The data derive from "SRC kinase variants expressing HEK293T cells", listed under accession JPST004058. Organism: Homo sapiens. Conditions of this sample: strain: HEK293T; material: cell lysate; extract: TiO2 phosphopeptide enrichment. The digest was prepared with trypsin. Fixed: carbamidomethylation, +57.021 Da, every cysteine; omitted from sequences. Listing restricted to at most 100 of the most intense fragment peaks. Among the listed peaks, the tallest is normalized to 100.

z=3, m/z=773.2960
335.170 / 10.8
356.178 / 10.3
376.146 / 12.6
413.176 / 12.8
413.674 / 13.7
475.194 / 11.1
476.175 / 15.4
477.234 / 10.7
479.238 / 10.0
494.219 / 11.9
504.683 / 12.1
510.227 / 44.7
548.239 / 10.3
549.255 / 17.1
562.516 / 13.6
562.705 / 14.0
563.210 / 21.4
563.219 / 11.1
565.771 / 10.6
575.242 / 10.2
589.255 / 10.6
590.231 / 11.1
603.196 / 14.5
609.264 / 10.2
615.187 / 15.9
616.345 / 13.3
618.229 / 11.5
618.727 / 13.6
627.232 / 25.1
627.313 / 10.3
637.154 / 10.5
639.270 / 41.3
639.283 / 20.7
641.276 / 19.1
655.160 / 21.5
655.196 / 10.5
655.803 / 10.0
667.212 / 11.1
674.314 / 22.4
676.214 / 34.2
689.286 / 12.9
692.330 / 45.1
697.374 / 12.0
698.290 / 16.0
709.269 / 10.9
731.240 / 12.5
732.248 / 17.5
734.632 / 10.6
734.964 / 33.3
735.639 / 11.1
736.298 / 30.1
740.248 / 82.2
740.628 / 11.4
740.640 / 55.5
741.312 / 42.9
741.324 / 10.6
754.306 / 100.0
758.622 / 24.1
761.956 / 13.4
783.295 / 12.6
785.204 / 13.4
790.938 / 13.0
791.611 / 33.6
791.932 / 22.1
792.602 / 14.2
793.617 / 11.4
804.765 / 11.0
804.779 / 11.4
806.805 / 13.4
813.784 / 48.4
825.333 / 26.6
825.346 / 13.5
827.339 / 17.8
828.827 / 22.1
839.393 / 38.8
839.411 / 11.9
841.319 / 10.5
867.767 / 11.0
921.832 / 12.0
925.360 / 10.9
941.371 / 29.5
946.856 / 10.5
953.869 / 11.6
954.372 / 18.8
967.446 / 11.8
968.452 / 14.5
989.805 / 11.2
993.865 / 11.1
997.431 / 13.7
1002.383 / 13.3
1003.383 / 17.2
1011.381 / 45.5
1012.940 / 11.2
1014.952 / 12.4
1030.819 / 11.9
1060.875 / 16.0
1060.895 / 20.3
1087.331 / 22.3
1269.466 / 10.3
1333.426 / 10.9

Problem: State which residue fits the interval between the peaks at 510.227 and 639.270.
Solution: The step is 129.043; glutamate (E) has residue mass 129.043 and matches it.

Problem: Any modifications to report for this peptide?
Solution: Yes, modified as follows: phosphorylation on S10.

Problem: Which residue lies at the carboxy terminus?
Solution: Arginine, symbol R.

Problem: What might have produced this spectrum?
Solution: VVDYSQFQES[Phospho]DDADEDYGR (0.99)

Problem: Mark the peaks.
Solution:
ion	m/z
y6	754.31
y12(2+)	740.25
p-H3PO4(3+)	740.64
y13(2+)	813.78
y17-H3PO4(2+)	1011.38
b6	692.33
y4	510.23
y5	639.27
b7	839.39
y11(2+)	676.21
y6-H2O	736.30
y7	825.33
y11-H3PO4(2+)	627.23
b6-H2O	674.31
y14-H3PO4(2+)	828.83
y16-H3PO4(2+) M+1	954.37
y10-NH3(2+)	603.20
y10-H3PO4(2+)	562.71
y7(2+)	413.18
y12-H2O(2+)	731.24
b8	967.45
y16-H3PO4(2+)	953.87
y13-H2O(2+)	804.78
y11-H2O(2+)	667.21
y16-H2O(2+)	993.87
y11-H2O	1333.43
b4	477.23

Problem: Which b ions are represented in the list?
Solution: b4, b6, b7 and b8.

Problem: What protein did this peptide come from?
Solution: Nuclear ubiquitous casein and cyclin-dependent kinase substrate 1 (NUCKS1, Q9H1E3), residues 10 to 28.

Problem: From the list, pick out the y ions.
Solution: y4, y5, y6, y7, y11, y12 and y13.